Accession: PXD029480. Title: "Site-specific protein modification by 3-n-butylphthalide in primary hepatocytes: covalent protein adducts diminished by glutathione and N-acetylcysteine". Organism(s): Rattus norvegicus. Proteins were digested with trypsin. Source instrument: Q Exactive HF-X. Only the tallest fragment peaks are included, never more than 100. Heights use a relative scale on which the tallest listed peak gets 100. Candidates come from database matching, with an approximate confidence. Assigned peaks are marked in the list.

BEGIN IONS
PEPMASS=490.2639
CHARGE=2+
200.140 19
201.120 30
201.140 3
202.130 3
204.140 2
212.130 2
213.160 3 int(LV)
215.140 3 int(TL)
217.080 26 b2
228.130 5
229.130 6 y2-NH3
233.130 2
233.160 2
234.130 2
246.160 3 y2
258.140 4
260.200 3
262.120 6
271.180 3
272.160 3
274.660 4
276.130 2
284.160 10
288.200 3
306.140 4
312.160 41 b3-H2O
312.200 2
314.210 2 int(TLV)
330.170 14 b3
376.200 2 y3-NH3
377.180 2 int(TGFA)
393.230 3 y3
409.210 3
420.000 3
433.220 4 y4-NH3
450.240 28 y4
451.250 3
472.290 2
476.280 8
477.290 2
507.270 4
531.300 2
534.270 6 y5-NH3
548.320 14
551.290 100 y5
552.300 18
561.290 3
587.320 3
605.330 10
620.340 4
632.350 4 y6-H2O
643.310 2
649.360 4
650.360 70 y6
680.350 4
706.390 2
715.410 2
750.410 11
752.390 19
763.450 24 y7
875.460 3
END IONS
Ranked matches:
- DTLVTGFAR - 99%
Mods: none
Elemental formula: C43H70N12O14
Monoisotopic mass: 978.5134 Da
Share of listed intensity explained: 59%
Cleavages seen: 6 of 8
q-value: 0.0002
Precursor neutral mass: 978.513 Da
Residues the ladder does not order: D1-T2, A8-R9